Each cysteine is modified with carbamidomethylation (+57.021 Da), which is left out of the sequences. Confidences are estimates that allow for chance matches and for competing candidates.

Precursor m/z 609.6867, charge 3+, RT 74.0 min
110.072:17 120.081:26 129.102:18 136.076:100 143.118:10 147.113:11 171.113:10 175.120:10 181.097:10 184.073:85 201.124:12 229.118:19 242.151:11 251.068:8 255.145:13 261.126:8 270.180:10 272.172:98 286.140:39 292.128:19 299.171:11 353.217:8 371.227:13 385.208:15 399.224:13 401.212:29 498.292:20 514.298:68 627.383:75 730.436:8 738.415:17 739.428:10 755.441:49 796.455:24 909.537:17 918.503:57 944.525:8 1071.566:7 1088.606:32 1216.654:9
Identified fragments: 175.120: y1, 272.172: y2, 401.212: y3, 514.298: y4, 627.383: y5, 755.441: y6, 918.503: y7, 1088.606: y9, 229.118: b2, 286.140: b3, 399.224: b4, 498.292: b5, 739.428: b7, 796.455: b8, 909.537: b9, 255.145: y2-NH3, 738.415: y6-NH3, 201.124: a2, 371.227: a4, 143.118: internal GL-CO, 171.113: internal GL, 242.151: internal LQ, 270.180: internal GLV, 292.128: internal YQ, 299.171: internal LQG, 385.208: internal DGLV, 136.076: immonium Y
Best hit: LDGLVLQGLYQLLEPR [90%]
Share of listed intensity explained: 78%
Order taken from the database: L1-D2, L6-Q7

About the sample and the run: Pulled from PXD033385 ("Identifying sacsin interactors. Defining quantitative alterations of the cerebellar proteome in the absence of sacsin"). Species listed for the study: Homo sapiens and Mus musculus. Experimental condition: strain: C57BL/6; material: cerebellum; genotype: Sacs knockout; extract: whole tissue lysate (8 M urea); method: Orbitrap Exploris 480. Protease for the digest: trypsin. Fragmentation mode: HCD.